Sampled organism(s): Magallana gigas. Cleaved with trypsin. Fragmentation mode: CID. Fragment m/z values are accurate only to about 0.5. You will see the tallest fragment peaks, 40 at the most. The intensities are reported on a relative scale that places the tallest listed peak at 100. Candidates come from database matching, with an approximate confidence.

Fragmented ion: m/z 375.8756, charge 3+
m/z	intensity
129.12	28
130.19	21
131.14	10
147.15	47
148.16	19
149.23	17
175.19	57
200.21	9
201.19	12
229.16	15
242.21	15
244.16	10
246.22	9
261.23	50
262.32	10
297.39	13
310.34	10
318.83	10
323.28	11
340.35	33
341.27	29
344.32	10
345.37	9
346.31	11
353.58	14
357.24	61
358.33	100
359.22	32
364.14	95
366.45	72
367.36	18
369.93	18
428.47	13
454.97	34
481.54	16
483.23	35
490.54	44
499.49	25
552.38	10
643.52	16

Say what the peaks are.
{"147.15": "y1 +K", "346.31": "y3 +QA", "483.23": "y4 +H", "242.21": "y4++", "428.47": "b4", "643.52": "b6 +SQ", "261.23": "b7+++ +H", "454.97": "b8++ +Q", "490.54": "b9++ +A", "201.19": "y2-NH3", "323.28": "b3-H2O", "129.12": "a1 or y1-H2O", "200.21": "a2 or y2-H2O", "369.93": "parent-H2O+++"}

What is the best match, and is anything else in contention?
RALSSQHQAK
How sure: 99%

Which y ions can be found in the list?
y1, y3 and y4.